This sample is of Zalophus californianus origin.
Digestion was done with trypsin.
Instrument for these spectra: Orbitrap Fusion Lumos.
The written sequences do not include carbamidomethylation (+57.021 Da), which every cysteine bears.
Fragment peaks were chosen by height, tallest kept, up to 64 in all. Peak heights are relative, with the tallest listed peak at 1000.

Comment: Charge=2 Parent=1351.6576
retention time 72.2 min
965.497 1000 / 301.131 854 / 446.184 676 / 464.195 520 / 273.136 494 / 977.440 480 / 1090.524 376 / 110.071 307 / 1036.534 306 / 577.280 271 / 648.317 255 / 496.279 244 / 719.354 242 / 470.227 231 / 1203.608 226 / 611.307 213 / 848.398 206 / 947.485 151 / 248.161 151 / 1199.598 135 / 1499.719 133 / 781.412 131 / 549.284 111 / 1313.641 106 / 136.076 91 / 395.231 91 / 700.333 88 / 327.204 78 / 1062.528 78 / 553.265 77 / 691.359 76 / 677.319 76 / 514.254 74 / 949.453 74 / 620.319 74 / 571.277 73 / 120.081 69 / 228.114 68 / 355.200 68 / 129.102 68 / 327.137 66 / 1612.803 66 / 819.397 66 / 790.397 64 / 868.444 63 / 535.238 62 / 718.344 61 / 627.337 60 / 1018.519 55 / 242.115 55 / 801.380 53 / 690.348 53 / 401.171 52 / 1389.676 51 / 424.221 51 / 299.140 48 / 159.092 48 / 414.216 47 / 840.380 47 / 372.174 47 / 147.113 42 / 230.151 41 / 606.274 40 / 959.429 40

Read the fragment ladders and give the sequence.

The precursor at m/z 1351.6576, charge 2+, has a neutral mass of 2701.301 Da.

y series | from C-terminus | start H2O + H+ (19.018):
y1 147.113: +128.095 = K
y2 248.161: +101.048 = T
y3 395.231: +147.070 = F
y4 496.279: +101.048 = T
y5 611.307: +115.028 = D
y7 781.412: +170.105 = a gap, perhaps A + V, or G + L/I
y8 868.444: +87.032 = S
y9 965.497: +97.053 = P
y10 1036.534: +71.037 = A
y11 1199.598: +163.064 = Y
y12 1313.641: +114.043 = N
y13 1499.719: +186.078 = W
y14 1612.803: +113.084 = L/I
MH+ minus the last y ion: 1089.50 = an open gap

b series, read from the N-terminus, beginning at a proton (1.007):
b2 301.131: +300.124 = a gap, perhaps H + Y, or N + W
b3 464.195: +163.064 = Y
b4 577.280: +113.085 = L/I
b5 648.317: +71.037 = A
b6 719.354: +71.037 = A
b7 848.398: +129.044 = E
b8 977.440: +129.042 = E
b9 1090.524: +113.084 = L/I
b10 1203.608: +113.084 = L/I

Together the steps give [300.124 Da]YLAAEELLWNYAPS[170.105 Da]DTFTK, with each open stretch written as its mass. L is written for L/I.

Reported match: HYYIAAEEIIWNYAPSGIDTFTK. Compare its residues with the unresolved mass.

- HY: calculated 300.122, observed 300.124
- GI: calculated 170.106, observed 170.105
Total: 2701.306 Da calculated, 2701.301 Da from the precursor.

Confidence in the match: secure
Interpreted peaks:
965.50,y9
301.13,b2
446.18,b3-H2O
464.20,b3
273.14,a2
977.44,b8
1090.52,b9
110.07,imm(H)
1036.53,y10
577.28,b4
648.32,b5
496.28,y4
719.35,b6
470.23,PSGID internal
1203.61,b10
611.31,y5
848.40,b7
947.49,y9-H2O
248.16,y2
1199.60,y11
1499.72,y13
781.41,y7
549.28,a4
1313.64,y12
136.08,imm(Y)
395.23,y3
1062.53,a9
691.36,a6
620.32,a5
571.28,PSGIDT internal
120.08,imm(F)
355.20,PSGI internal
129.10,y1-H2O
327.14,YY internal
1612.80,y14
868.44,y8
1018.52,y10-H2O
242.12,PSG internal
401.17,AAEE internal
299.14,YY-CO internal
159.09,imm(W)
414.22,IWN internal
147.11,y1
230.15,y2-H2O
959.43,b8-H2O